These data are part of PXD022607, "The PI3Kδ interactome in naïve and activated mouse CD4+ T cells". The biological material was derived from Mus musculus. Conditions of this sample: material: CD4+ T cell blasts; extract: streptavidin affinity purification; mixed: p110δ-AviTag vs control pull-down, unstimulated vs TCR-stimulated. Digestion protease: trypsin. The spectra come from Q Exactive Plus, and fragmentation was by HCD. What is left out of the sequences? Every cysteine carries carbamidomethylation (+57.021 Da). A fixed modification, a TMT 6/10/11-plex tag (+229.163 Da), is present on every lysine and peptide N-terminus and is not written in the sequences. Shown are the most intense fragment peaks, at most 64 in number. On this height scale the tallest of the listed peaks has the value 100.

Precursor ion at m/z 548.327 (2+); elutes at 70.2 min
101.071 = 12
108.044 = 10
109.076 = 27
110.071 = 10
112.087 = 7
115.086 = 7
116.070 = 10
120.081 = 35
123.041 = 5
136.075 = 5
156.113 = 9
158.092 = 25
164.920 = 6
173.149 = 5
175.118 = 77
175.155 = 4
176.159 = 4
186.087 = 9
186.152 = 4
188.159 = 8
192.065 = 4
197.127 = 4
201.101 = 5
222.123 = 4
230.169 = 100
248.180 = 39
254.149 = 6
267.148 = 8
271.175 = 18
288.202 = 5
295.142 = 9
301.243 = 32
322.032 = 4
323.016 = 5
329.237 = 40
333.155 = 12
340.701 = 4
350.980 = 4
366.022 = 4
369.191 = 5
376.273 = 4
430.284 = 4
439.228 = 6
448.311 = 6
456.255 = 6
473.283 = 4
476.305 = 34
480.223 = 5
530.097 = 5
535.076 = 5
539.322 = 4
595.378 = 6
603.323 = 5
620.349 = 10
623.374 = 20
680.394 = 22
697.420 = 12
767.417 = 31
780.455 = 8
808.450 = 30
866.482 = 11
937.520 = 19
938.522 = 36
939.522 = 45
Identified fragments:
175.118  y1
288.202  y2
473.283  y4
620.349  y5
767.417  y6
329.237  b1
476.305  b2
623.374  b3
680.394  b4
808.450  b5
158.092  y1-NH3
271.175  y2-NH3
456.255  y4-NH3
603.323  y5-NH3
301.243  a1
448.311  a2
595.378  a3
780.455  a5
539.322  precursor-H2O 2+
186.087  internal-GQ
267.148  internal-FF-CO
295.142  internal-FF
333.155  internal-FGQ
480.223  internal-FFGQ
101.071  imm Q
112.087  imm R-NH3
120.081  imm F
230.169  tag ion
Leading candidate: VFFGQLR
P(correct): 99%
Runners-up: none found
Formula: C50[13C]4H83N12[15N]O11 | Calculated mass: 1094.6440 Da | Intensity explained: 63% | Bonds covered: 6 of 6 | Protein: E3 ubiquitin-protein ligase synoviolin (Syvn1, Q9DBY1) | Location: 64-70 | Organism: Mus musculus | Measured neutral mass: 1094.639 Da | Stretches of unproven order: none